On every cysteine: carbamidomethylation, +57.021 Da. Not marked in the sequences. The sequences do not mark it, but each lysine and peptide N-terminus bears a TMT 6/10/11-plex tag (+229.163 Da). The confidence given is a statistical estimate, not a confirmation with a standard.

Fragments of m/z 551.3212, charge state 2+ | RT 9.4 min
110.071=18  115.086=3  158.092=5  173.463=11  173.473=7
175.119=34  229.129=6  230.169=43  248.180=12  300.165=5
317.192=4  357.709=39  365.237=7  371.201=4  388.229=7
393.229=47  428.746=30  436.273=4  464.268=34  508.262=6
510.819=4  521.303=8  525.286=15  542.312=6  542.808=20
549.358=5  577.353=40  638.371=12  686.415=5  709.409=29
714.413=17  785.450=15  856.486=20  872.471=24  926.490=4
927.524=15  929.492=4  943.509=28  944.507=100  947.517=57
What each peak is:
ion	m/z
y1	175.119
y3	317.192
y4	388.229
y5	525.286
y6	638.371
y7	709.409
b1	393.229
b2	464.268
b3	577.353
b4	714.413
b4(2+)	357.709
b5	785.450
b6	856.486
b6(2+)	428.746
b7	927.524
y1-NH3	158.092
y2-NH3	229.129
y3-NH3	300.165
y4-NH3	371.201
y5-NH3	508.262
a1	365.237
a2	436.273
a3	549.358
a4	686.415
precursor-H2O(2+)	542.312
precursor-NH3(2+)	542.808
immonium H	110.071
whole tag	230.169
Possible sequences:
#1 YAIHAAAR [99%]
Modified residues: only the fixed ones
Elemental formula: C47[13C]4H81N14[15N]O12
Calculated mass: 1100.6294 Da
Mass error: -1.4 ppm
Matched intensity: 65%
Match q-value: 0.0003
Protein: Putative proteasome regulatory protein (CTHT_0008900, G0S065)
Protein positions: 9-16
Organism: Chaetomium thermophilum
Neutral mass: 1100.628 Da
Order not shown by the fragments: none

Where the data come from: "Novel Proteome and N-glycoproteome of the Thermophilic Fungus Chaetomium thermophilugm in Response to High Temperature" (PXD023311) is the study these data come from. The biological material was derived from Thermochaetoides thermophila. Sample conditions: strain: CGMCC 3.17990; material: mycelium; medium: CCM medium; time: 3 days growth; temperature: 30, 50 and 55 °C mixed in one TMT set; fraction: 4. The proteins had been digested by trypsin. Fragment spectra were generated by HCD and measured on Q Exactive Plus.